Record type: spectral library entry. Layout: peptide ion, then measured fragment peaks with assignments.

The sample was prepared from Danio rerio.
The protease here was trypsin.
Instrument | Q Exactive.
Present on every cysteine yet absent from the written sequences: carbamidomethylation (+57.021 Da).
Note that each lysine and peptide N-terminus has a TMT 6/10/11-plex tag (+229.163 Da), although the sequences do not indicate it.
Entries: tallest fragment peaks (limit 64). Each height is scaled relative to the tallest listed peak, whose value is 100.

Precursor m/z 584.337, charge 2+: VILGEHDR
102.056 4 E immonium
110.072 48 H immonium
112.088 8 R-NH3 immonium
115.087 3
116.071 2
136.076 4
158.093 5 y1-NH3
173.150 3
175.119 48 y1
175.156 7
186.153 8
188.160 10
212.104 3
230.170 100 cleaved tag
248.181 8
249.098 3 internal EH-H2O
253.094 9 internal HD
267.109 4 internal EH
290.147 4 y2
301.243 17 a1
306.120 3
329.238 25 b1
345.198 4
376.276 21
393.233 3
410.179 4 y3-NH3
427.205 9 y3
439.156 3 internal GEHD
442.324 20 b2
447.315 4
474.240 3
555.406 11 b3
612.428 12 b4
613.271 3 y5
713.477 4 a5
726.356 3 y6
741.471 20 b5
822.410 3 y7-NH3
839.432 8 y7
1010.547 18
1011.552 20
Match confidence: 99%